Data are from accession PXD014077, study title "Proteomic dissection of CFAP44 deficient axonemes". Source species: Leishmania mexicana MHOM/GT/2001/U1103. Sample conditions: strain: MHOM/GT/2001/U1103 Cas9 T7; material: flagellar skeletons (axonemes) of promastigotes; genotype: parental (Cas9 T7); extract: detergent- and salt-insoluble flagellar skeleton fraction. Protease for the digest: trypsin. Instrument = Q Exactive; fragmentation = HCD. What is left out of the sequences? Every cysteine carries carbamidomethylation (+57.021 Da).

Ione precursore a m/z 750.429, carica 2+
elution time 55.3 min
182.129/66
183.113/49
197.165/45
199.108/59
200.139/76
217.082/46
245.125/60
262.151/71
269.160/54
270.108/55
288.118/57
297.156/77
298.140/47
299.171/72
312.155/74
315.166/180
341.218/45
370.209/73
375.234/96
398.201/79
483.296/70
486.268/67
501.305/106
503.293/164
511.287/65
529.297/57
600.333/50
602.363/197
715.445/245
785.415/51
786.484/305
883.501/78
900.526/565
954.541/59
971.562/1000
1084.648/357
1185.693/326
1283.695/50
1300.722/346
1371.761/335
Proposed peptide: KADTLANALVQLSR
Confidence: high
Mods: none
Intensity explained: 95%
Bond coverage: 12 of 13
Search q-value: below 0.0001
Assigned peaks:
262.151: y2
375.234: y3
503.293: y4
602.363: y5
715.445: y6
786.484: y7
900.526: y8
971.562: y9
1084.648: y10
1185.693: y11
1300.722: y12
1371.761: y13
200.139: b2
315.166: b3
529.297: b5
600.333: b6
785.415: b8
245.125: y2-17
486.268: y4-17
883.501: y8-17
954.541: y9-17
1283.695: y12-17
182.129: b2-18
183.113: b2-17
297.156: b3-18
298.140: b3-17
398.201: b4-18
511.287: b5-18
501.305: a5
217.082: DT internal
270.108: ADT-18 internal
288.118: ADT internal
299.171: LAN internal
341.218: LVQ internal
370.209: LANA internal